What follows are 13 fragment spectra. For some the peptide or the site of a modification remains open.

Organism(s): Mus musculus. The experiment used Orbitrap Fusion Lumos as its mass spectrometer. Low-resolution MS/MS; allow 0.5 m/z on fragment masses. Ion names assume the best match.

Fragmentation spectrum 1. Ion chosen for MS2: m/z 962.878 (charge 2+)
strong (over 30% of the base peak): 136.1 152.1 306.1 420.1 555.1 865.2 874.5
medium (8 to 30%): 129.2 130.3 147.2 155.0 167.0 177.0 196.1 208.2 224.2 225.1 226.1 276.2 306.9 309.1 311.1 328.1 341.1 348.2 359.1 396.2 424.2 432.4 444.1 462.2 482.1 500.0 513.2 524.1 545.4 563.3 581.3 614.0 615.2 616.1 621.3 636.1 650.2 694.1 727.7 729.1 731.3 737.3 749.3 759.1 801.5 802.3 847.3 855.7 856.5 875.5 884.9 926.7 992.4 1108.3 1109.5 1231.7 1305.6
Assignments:
- 129.2: y1-H2O
- 147.2: y1
- 224.2: b3-H3PO4
- 276.2: y2
- 311.1: b4-H3PO4
- 424.2: b5-H3PO4
- 444.1: y4-H2O
- 462.2: y4
- 555.1: y10++
- 563.3: y5
- 650.2: b7 or y6
- 737.3: y7
- 802.3: y15++ or y16-H3PO4++
- 874.5: y8
- 875.5: y8 isotope
- 1108.3: y10
- 1305.6: y13-H3PO4
Hits:
* GS[+79.9663]PSLGAS[+79.9663]PHHSSTGEEK	75%
* GSPS[+79.9663]LGAS[+79.9663]PHHSSTGEEK	20%
Protein match: Rab11 family-interacting protein 5 (Rab11fip5, Q8R361)
Residues: 479-496
Measured neutral mass: 1923.741 Da

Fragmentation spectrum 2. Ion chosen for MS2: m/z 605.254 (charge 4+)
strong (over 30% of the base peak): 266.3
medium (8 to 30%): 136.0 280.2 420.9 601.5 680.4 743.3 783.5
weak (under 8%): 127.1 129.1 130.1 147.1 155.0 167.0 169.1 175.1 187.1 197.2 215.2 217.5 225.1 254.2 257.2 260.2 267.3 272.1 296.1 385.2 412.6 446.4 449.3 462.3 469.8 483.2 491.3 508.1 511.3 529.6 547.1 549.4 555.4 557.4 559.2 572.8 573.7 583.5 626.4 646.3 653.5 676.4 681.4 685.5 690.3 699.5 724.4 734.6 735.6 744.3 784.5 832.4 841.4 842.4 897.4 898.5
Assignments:
- 147.1: y1
- 225.1: b2
- 260.2: y2
- 280.2: b6-H3PO4++
- 296.1: b3
- 446.4: y4
- 559.2: b6-H3PO4
- 583.5: y5
- 601.5: y11-H3PO4++
- 680.4: y6
- 681.4: y6 isotope
- 783.5: y13++
Hits:
* HSAPS[+79.9663]PPVS[+79.9663]VGS[+79.9663]EEHPHSVLK	65%
* HSAPS[+79.9663]PPVS[+79.9663]VGSEEHPHS[+79.9663]VLK	20%
* HSAPS[+79.9663]PPVSVGS[+79.9663]EEHPHS[+79.9663]VLK	15%
Protein match: Purine-rich element-binding protein gamma (Purg, Q8R4E6)
Residues: 155-175
Measured neutral mass: 2416.987 Da

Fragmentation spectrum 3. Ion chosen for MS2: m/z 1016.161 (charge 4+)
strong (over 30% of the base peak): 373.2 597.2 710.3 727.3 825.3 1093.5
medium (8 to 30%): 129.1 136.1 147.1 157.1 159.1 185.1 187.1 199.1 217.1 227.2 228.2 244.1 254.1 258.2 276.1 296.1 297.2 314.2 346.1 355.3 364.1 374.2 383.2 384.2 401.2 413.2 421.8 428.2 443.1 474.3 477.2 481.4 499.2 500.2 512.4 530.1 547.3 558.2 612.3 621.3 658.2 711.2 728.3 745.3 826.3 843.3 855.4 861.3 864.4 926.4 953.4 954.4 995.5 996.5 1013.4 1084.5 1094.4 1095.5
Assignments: -
Hits: no peptide assigned
Measured neutral mass: 4060.615 Da

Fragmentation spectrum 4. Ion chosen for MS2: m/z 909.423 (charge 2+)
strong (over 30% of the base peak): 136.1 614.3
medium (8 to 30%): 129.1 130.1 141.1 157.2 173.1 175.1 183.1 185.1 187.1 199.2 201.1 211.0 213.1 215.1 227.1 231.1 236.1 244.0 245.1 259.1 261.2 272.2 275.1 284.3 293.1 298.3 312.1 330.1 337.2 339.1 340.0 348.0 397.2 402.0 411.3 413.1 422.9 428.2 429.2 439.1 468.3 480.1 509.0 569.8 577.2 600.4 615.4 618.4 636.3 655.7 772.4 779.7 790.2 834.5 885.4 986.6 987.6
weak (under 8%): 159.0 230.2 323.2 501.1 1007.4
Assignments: -
Hits: unknown
Measured neutral mass: 1816.831 Da

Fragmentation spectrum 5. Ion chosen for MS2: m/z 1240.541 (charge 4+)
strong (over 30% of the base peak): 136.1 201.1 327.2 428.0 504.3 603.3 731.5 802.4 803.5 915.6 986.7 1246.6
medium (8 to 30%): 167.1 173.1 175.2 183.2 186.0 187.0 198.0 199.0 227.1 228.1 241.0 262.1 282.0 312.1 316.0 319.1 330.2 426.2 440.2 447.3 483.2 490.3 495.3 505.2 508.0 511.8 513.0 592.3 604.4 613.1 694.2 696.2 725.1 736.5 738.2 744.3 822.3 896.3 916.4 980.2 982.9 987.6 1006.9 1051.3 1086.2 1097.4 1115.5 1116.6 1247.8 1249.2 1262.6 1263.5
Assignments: -
Hits: unidentified
Measured neutral mass: 4958.135 Da

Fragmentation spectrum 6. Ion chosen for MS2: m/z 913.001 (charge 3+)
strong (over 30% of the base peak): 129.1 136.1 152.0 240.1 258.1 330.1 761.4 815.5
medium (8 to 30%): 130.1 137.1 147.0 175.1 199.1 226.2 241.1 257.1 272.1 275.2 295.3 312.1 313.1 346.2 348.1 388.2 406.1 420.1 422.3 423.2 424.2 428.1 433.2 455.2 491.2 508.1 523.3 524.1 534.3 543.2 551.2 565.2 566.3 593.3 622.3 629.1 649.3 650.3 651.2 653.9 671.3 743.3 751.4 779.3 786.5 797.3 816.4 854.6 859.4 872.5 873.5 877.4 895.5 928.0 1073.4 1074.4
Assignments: -
Hits: unassigned
Measured neutral mass: 2735.981 Da

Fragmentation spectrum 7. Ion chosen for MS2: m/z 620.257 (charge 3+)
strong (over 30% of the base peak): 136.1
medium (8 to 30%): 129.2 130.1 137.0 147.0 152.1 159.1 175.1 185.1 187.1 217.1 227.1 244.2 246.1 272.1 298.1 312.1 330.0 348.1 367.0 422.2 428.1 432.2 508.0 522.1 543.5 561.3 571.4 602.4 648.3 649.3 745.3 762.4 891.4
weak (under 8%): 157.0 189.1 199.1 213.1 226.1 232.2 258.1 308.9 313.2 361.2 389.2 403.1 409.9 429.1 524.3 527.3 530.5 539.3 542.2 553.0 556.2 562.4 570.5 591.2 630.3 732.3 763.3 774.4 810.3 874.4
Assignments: -
Hits: unidentified
Measured neutral mass: 1857.749 Da

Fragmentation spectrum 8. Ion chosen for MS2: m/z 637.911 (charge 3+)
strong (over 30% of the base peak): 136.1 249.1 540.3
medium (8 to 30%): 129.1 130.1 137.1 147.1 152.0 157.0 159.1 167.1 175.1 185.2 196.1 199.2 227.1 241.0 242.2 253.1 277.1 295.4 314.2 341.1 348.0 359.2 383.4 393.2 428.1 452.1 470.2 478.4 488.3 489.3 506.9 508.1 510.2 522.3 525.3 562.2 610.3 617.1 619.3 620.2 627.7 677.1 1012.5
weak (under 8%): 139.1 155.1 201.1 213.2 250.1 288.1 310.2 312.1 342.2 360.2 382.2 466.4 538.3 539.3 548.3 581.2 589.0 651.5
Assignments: -
Hits: no reliable match
Measured neutral mass: 1910.711 Da

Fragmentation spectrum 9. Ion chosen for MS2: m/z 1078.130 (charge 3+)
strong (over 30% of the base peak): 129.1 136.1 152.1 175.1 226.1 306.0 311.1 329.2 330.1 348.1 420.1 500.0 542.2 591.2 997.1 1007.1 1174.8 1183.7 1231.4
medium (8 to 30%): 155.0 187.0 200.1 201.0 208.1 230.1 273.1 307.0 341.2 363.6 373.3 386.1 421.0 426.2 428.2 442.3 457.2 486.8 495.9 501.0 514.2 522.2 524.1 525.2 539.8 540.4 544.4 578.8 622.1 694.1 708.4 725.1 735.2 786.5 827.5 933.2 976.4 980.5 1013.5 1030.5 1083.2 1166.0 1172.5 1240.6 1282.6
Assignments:
- 136.1: immonium Y
- 175.1: y1
- 200.1: b2
- 273.1: y2-NH3
- 329.2: b3
- 386.1: b4
- 457.2: b5
- 522.2: y4-H3PO4
- 708.4: y6-H3PO4
- 735.2: b23+++ or b16-H2O++
- 1030.5: y8
Hits:
* KAEGATLSNATGAVESTSQAGDRGS[+79.9663]VSS[+79.9663]YDR	20%
* KAEGATLSNATGAVESTSQAGDRGS[+79.9663]VS[+79.9663]SYDR	15%
* KAEGATLSNATGAVESTSQAGDRGSVS[+79.9663]S[+79.9663]YDR	5%
* KAEGATLSNATGAVES[+79.9663]TSQAGDRGSVSS[+79.9663]YDR	5%
Measured neutral mass: 3231.368 Da

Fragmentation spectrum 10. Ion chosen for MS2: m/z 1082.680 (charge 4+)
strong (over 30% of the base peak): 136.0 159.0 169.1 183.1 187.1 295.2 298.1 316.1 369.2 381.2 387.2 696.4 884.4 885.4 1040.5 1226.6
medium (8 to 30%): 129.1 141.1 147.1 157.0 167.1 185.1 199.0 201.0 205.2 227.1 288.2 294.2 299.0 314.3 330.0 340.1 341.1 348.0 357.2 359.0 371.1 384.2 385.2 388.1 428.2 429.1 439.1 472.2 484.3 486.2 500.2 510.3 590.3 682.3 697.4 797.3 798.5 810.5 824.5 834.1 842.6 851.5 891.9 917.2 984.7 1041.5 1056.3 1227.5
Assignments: -
Hits: no confident match
Measured neutral mass: 4326.691 Da

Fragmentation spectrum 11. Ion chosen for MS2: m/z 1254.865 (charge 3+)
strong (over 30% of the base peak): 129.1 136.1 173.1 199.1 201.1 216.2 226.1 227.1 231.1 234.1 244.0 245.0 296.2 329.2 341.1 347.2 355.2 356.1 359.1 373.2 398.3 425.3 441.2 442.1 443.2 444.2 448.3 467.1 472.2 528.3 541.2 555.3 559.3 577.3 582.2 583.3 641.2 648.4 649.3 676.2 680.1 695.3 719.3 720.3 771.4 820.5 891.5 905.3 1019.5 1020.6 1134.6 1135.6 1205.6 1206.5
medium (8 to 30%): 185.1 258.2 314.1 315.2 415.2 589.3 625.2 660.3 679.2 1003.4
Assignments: -
Hits: no reliable match
Measured neutral mass: 3761.573 Da

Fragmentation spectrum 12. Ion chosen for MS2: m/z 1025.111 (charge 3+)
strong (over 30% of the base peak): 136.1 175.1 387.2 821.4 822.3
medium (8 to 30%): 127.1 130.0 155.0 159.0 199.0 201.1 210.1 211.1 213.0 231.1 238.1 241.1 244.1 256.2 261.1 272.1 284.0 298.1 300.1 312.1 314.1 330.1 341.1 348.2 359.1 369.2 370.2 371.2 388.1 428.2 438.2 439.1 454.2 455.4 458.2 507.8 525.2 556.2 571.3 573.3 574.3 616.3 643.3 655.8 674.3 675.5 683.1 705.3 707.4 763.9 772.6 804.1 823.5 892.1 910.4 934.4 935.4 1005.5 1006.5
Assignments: -
Hits: not identified
Measured neutral mass: 3072.311 Da

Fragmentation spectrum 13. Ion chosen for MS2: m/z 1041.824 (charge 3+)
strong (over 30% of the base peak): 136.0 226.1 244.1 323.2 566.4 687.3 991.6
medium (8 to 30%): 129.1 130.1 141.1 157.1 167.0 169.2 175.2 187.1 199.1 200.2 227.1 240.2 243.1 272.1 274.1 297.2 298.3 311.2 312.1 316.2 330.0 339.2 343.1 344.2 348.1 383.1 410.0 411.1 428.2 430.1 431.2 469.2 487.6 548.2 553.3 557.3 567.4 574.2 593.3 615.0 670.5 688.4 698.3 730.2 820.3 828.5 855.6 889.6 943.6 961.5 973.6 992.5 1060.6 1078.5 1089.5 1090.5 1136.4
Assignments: -
Hits: unassigned
Measured neutral mass: 3122.450 Da